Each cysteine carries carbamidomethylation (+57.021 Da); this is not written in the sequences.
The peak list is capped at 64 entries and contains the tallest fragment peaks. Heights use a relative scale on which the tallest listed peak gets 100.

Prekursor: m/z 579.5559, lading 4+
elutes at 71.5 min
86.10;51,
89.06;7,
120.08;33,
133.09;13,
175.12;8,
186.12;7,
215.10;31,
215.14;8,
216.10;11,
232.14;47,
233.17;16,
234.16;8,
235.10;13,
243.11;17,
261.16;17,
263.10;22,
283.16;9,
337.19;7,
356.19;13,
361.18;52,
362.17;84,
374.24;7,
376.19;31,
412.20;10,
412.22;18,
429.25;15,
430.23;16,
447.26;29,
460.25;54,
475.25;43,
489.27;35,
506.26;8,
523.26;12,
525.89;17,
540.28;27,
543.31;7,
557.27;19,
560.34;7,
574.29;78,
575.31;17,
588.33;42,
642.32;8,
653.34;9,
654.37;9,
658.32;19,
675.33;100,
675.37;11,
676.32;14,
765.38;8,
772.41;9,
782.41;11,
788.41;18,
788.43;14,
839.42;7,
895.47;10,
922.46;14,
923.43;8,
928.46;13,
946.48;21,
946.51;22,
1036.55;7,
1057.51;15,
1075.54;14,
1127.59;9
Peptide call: VDFILPSLNQLEGTITNVEGR
Reliability: possible
Not ruled out: VDFILPSLNQIEGTITNVEGR, possible
Observed mass: 2314.194 Da
Fragment matches for the leading candidate: 675.33 is y6; 362.17 is b3; 574.29 is y5; 460.25 is y4; 361.18 is y3; 232.14 is y2; 475.25 is b4; 588.33 is b5; 489.27 is y18^4; 120.08 is immonium F; 215.10 is b2; 376.19 is int. DFI; 447.26 is a4; 263.10 is int. DF; 946.51 is y9; 557.27 is y5-17; 658.32 is y6-17; 412.22 is int. PSLN; 261.16 is int. FI; 243.11 is int. NQ; 575.31 is prec-17^4; 233.17 is int. FI-28; 1057.51 is y10-18; 788.43 is y7; 1075.54 is y10; 356.19 is int. LNQ; 928.46 is y9-18; 235.10 is int. DF-28; 216.10 is int. TN; 772.41 is y14^2; 1127.59 is b10; 175.12 is y1; 374.24 is int. FIL; 560.34 is a5

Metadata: Sample details: organism: Helicobacter pylori. For digestion, trypsin was used.